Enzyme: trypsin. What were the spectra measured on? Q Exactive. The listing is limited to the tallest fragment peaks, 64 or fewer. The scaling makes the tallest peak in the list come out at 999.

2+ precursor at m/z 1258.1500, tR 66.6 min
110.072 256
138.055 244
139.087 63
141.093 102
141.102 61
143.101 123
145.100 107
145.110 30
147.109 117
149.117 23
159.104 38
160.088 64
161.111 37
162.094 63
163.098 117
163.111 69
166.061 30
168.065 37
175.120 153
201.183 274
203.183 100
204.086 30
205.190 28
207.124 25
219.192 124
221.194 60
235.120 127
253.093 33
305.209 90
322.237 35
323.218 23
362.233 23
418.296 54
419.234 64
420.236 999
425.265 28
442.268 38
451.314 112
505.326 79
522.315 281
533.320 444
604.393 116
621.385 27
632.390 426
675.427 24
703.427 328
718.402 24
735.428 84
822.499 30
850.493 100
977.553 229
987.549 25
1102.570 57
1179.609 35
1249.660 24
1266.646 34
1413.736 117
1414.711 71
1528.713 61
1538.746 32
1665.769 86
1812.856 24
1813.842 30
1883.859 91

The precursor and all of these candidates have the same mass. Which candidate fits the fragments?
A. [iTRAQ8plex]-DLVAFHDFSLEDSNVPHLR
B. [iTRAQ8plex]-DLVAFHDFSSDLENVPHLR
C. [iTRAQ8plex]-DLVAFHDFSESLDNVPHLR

B fits best. Per candidate, the matched b and y ions number 19 for A, 21 for B and 19 for C.

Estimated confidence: very strong
Peaks accounted for: 175.120: y1; 425.265: y3; 522.315: y4; 621.385: y5; 735.428: y6; 977.553: y8; 1179.609: y10; 1266.646: y11; 1413.736: y12; 1528.713: y13; 1665.769: y14; 1812.856: y15; 420.236: b1; 533.320: b2; 632.390: b3; 703.427: b4; 850.493: b5; 987.549: b6; 1102.570: b7; 1249.660: b8; 1538.746: b11; 718.402: y6-NH3; 505.326: a2; 604.393: a3; 822.499: a5; 207.124: internal PH-CO; 235.120: internal PH; 253.093: internal HD; 110.072: imm. H